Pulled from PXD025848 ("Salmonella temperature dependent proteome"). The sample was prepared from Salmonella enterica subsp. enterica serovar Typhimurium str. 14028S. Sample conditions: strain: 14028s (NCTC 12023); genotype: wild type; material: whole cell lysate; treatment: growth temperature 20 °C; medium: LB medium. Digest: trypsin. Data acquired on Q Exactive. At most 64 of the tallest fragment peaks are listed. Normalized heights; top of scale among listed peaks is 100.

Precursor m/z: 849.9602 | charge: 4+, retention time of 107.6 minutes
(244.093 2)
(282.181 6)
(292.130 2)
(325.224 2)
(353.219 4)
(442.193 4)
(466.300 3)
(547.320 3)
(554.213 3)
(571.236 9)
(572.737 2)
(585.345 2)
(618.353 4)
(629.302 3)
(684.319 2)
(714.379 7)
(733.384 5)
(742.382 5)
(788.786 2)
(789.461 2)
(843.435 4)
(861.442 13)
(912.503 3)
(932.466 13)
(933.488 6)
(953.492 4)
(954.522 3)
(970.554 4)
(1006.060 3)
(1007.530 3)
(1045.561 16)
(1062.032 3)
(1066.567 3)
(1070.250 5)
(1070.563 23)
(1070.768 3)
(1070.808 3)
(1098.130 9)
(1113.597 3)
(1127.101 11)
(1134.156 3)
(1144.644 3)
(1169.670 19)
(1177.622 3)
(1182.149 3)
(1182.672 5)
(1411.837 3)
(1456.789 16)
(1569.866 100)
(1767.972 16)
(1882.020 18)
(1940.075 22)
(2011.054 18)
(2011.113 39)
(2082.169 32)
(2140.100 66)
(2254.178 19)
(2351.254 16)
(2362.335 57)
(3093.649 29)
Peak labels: int. NE = 244.09, b3 = 292.13, int. PTNE = 442.19, y5 = 547.32, int. PTNEE = 571.24, y6 = 618.35, int. PTNEEL = 684.32, y7 = 733.38, y8-H2O = 843.44, y8 = 861.44, y9 = 932.47, y10 = 1045.56, b20-NH3²⁺ = 1062.03, b20²⁺ = 1070.56, b21²⁺ = 1127.10, y11 = 1144.64, b14 = 1456.79, b15 = 1569.87, b17 = 1767.97, b18 = 1882.02, b19 = 2011.05, b20 = 2140.10, b29 = 3093.65
First choice: SGFINKEGTRPAVVIPTNEELVIAQDASRLTA (0.90)
Calculated mass: 3395.8049 Da; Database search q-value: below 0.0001; Observed mass: 3395.812 Da; Stretches of unproven order: S1-F3, I4-V14, P16-T17, S28-R29, L30-A32